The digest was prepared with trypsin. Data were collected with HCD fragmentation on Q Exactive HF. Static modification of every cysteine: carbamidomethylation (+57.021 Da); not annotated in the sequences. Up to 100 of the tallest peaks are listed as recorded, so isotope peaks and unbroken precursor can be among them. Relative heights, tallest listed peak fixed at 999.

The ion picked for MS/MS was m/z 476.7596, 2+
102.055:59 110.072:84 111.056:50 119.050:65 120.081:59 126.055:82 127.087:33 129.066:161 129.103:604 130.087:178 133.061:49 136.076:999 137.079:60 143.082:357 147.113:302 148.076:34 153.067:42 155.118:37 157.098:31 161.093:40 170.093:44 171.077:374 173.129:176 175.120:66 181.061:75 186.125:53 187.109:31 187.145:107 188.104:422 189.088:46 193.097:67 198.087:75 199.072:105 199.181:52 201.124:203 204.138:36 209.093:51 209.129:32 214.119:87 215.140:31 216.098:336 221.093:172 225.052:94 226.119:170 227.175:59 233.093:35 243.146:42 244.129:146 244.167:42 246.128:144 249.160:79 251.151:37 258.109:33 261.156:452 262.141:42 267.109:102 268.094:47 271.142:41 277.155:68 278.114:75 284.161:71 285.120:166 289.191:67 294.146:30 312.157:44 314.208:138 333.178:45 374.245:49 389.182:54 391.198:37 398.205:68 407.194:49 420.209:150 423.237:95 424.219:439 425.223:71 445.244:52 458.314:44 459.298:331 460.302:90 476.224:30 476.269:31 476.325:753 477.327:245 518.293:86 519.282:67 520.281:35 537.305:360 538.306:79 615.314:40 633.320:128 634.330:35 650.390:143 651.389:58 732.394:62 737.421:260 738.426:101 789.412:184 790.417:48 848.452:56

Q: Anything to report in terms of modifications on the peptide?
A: None to report.

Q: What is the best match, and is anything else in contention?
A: NTSIIYNK
Confidence: 99%
Runners-up: none

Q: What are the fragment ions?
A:
  147.113 y1
  261.156 y2
  424.219 y3
  537.305 y4
  650.390 y5
  737.421 y6
  216.098 b2
  129.103 y1-H2O
  130.087 y1-NH3
  243.146 y2-H2O
  244.129 y2-NH3
  407.194 y3-NH3
  198.087 b2-H2O
  199.072 b2-NH3
  285.120 b3-H2O
  398.205 b4-H2O
  188.104 a2
  161.093 internal-TS-CO
  171.077 internal-TS-H2O
  173.129 internal-SI-CO
  189.088 internal-TS
  199.181 internal-II-CO
  201.124 internal-SI
  227.175 internal-II
  249.160 internal-IY-CO
  277.155 internal-IY
  278.114 internal-YN
  314.208 internal-SII
  391.198 internal-IYN
  136.076 imm Y
  137.079 imm Y isotope
  425.223 y3 isotope
  538.306 y4 isotope
  651.389 y5 isotope
  738.426 y6 isotope
Probable second peptide in the scan: YGVNVSADK, charge 2, m/z 476.74; its peaks: b2 221.093, y2 262.141, y3 333.178, y4 420.209, y5 519.282, y6 633.320, y7 732.394, y8 789.412